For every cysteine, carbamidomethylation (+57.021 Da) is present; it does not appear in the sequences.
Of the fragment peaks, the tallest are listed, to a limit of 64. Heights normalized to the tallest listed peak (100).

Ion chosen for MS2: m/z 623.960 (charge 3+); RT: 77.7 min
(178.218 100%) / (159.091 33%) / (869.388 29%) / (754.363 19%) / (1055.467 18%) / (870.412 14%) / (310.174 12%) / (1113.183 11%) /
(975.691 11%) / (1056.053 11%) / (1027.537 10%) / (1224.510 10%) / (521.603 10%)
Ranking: {"DGTWK(gg)LWDTDVEYK": 0.90}
PTMs: a diglycine remnant of ubiquitin on K5
Chemical formula: C85H120N20O28
Calculated monoisotopic mass: 1868.8581 Da
Matched intensity: 38%
Cleavages seen: 4 of 13
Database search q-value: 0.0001
Organism: Homo sapiens
Stretches of unproven order: D1-L6, T9-E12, Y13-K14
Matched peaks: y2 at 310.174 | y6 at 754.363 | y7 at 869.388 | y8 at 1055.467 | W immonium at 159.091

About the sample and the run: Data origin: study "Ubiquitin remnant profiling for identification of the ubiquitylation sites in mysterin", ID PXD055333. The sample under study is from Homo sapiens. Recorded for this sample: strain: HEK293T; material: cells; genotype: mysterin RZ finger mutant (H4509A) overexpression; extract: K-ε-GG ubiquitin remnant peptide enrichment. Proteolysis: trypsin. For these measurements the instrument was Orbitrap Fusion Lumos and fragmentation was done by HCD.